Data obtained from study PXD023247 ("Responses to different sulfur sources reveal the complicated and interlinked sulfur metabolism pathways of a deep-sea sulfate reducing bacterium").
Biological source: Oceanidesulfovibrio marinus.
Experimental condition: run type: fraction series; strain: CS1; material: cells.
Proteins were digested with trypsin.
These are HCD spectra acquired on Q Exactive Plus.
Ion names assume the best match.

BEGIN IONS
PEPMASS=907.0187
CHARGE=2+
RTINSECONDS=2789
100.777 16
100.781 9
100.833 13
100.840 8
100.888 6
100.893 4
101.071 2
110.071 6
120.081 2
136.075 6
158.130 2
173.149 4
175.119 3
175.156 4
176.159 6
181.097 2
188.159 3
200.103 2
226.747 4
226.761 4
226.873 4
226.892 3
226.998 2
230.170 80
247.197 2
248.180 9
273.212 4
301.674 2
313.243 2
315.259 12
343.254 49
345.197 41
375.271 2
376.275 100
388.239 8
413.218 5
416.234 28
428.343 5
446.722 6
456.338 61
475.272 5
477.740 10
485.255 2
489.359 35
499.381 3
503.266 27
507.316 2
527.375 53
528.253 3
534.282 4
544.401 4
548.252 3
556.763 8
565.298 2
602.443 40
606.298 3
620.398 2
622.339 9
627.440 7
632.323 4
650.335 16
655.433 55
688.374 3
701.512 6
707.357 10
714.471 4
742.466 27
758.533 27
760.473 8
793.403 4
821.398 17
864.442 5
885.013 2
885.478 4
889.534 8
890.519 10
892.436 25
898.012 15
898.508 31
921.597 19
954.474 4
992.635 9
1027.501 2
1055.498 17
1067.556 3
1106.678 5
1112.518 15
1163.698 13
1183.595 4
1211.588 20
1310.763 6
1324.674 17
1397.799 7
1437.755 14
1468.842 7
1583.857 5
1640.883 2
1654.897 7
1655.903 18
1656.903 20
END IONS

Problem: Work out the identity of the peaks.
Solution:
mz,ion
376.28,y1
489.36,y2
602.44,y3
701.51,y4
758.53,y5
921.60,y6
992.64,y7
1106.68,y8
1163.70,y9
1310.76,y10
1397.80,y11
1468.84,y12
345.20,b1
416.23,b2
503.27,b3
650.34,b4
707.36,b5
821.40,b6
892.44,b7
1055.50,b8
1112.52,b9
1211.59,b10
1324.67,b11
1437.76,b12
485.26,b3-H2O
632.32,b4-H2O
388.24,a2
475.27,a3
622.34,a4
793.40,a6
864.44,a7
1027.50,a8
1183.60,a10
898.01,prec-H2O^2
898.51,prec-NH3^2
120.08,F immonium
136.08,Y immonium
230.17,cleaved tag

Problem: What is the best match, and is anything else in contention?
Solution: [TMT6plex]-DASFGNAYGVLIK[TMT6plex] [99%]

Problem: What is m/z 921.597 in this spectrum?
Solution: m/z 921.597 is due to y6, that is, the last 6 residues (YGVLIK), charge 1+.

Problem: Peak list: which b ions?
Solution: b1, b2, b3, b4, b5, b6, b7, b8, b9, b10, b11 and b12.